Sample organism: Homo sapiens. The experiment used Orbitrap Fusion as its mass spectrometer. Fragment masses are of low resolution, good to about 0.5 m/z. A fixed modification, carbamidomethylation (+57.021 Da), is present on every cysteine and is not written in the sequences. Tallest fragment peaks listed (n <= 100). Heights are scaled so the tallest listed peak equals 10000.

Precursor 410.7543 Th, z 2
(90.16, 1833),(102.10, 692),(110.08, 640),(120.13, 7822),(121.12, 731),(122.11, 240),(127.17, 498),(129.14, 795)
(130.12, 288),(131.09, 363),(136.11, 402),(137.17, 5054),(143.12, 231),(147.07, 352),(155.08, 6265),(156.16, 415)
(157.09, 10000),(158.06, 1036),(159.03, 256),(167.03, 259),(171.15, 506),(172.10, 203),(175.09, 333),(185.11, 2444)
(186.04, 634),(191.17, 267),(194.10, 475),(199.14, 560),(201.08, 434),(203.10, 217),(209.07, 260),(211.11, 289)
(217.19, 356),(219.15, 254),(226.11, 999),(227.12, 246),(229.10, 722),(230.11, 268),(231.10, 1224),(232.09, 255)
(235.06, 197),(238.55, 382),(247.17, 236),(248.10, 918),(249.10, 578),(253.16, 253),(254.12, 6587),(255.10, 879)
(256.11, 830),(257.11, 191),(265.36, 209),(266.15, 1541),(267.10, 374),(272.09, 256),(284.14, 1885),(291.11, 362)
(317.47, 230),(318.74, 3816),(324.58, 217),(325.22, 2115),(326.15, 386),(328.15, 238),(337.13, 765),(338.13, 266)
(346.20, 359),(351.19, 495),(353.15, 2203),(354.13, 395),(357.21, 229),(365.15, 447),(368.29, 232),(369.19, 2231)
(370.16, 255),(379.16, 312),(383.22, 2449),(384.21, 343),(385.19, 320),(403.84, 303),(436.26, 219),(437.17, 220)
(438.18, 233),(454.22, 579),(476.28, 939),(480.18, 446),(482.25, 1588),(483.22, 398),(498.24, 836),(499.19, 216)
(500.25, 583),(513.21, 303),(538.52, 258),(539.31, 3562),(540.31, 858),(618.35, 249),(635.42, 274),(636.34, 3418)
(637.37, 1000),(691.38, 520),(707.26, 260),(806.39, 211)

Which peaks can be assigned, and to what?
155.08 y1, 284.14 y2, 383.22 y3, 482.25 y4, 539.31 y5, 636.34 y6, 318.74 y6++, 185.11 b2, 438.18 b5, 137.17 y1-H2O, 266.15 y2-H2O, 618.35 y6-H2O, 167.03 b2-H2O, 157.09 a2, 254.12 a3, 384.21 y3 iso1, 483.22 y4 iso1, 540.31 y5 iso1, 637.37 y6 iso1

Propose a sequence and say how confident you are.
AIPGVVEK(+8)
Conf.: secure

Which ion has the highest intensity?
The ion at m/z 157.09 is a2, corresponding to the first 2 residues (AI), charge 1+, minus CO.

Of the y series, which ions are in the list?
y1, y2, y3, y4, y5 and y6.

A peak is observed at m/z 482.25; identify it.
The signal at m/z 482.25 corresponds to y4, namely the last 4 residues (VVEK), charge 1+.

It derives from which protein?
Exosome RNA helicase MTR4 (MTREX, P42285), residues 597 to 604.